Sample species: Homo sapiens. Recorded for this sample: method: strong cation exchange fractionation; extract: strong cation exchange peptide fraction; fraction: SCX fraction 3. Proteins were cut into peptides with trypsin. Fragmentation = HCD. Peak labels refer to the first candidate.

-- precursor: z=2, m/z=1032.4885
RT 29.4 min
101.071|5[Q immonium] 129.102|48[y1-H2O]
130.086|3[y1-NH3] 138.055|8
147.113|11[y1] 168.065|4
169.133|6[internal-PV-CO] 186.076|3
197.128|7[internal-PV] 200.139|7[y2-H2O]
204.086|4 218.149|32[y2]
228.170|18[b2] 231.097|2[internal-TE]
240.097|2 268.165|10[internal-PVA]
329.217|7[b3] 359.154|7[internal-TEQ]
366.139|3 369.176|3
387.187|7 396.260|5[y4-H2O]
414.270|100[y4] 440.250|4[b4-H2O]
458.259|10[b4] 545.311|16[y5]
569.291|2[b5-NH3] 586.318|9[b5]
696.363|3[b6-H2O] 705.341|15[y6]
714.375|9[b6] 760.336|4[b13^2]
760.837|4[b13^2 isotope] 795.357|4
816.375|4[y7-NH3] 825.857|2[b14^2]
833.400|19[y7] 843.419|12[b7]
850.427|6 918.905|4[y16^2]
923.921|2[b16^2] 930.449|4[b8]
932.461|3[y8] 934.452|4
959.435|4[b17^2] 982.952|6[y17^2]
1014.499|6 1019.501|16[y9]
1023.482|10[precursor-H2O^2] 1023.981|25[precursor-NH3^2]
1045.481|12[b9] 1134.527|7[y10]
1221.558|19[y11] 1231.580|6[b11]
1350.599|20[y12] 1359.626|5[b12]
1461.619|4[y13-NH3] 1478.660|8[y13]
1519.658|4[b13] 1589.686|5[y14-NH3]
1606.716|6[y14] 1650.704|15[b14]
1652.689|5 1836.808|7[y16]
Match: VKTEQQESDSVQC(+57.02)MPVAK
Est. probability: 99%
Other possibilities: nothing close
Modifications: carbamidomethylation on C13; Calculated mass: 2062.9663 Da; Precursor error: -1.9 ppm; Matched intensity: 91%; Taxon: Homo sapiens